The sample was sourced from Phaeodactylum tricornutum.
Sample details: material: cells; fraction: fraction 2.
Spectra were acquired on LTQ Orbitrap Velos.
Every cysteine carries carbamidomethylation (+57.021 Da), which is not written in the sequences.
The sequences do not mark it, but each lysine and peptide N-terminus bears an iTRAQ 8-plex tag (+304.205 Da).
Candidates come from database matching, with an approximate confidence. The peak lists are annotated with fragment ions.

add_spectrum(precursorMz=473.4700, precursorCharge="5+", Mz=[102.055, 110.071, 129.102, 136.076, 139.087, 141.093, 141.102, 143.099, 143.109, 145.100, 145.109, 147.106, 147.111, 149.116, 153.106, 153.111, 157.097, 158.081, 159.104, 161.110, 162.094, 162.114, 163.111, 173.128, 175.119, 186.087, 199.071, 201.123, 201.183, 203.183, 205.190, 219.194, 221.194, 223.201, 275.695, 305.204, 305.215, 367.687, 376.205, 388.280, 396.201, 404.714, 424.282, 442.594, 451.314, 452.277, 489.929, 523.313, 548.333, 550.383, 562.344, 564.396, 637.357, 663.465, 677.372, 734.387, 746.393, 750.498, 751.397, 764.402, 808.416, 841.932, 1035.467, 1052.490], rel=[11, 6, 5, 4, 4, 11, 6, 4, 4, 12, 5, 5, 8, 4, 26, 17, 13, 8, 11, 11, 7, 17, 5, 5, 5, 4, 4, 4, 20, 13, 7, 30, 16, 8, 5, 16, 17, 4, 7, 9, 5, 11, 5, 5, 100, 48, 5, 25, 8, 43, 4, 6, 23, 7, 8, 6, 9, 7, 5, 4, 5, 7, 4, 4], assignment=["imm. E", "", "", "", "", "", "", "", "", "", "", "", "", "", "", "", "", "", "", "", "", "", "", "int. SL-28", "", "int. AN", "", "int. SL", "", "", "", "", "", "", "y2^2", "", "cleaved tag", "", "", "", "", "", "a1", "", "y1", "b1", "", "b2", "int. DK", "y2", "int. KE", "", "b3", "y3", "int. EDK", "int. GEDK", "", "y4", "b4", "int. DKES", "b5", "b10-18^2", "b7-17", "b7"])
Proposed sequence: FANNGEDKESLVK
Estimated probability: 0.99
Modifications: only the fixed ones
Matched intensity: 49%
Neutral mass: 2362.314 Da